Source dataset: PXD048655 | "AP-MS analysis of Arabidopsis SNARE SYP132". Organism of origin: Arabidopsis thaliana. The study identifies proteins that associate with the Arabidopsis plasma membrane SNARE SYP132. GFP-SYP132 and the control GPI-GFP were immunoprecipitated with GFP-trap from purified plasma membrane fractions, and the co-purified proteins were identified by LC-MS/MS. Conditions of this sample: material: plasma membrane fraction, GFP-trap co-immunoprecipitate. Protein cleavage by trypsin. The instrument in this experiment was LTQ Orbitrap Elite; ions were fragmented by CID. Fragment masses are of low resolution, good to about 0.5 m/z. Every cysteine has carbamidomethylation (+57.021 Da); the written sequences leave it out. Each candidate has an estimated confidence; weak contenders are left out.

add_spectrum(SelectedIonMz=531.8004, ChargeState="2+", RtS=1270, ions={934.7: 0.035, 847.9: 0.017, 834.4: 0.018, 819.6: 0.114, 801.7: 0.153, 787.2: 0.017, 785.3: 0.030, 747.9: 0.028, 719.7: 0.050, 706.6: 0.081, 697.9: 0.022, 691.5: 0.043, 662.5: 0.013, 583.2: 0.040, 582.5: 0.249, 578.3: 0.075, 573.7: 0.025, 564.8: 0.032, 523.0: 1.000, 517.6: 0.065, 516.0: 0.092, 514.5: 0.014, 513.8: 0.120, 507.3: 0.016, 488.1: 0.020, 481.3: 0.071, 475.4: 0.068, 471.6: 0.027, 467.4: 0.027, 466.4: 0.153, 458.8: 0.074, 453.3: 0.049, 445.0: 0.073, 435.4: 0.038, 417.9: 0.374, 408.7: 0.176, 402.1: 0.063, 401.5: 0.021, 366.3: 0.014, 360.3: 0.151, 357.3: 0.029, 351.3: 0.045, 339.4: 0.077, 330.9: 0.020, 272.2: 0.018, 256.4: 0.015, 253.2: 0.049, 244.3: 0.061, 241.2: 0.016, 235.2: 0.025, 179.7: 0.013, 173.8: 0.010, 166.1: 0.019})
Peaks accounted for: {"523.0": "precursor-18(2+)", "417.9": "y7(2+)", "582.5": "y5", "801.7": "b7-18", "466.4": "y8-18(2+)", "360.3": "y6(2+)", "819.6": "b7", "706.6": "b6", "339.4": "y3-18", "578.3": "b5", "481.3": "b4", "475.4": "y8(2+)", "244.3": "y2", "719.7": "y6", "453.3": "a4", "357.3": "y3"}
Interpretation: LDDHPKLPK [99%]
Molecular formula: C48H79N13O14; Calculated mass: 1061.5869 Da; Error: -0.7 ppm; Intensity explained: 67%; Cleavages seen: 7 of 8; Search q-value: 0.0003; Protein: 2,3-bisphosphoglycerate-independent phosphoglycerate mutase 1 (PGM1, O04499); Location: 9-17; Organism: Arabidopsis thaliana; Measured neutral mass: 1061.586 Da; Stretches of unproven order: P8-K9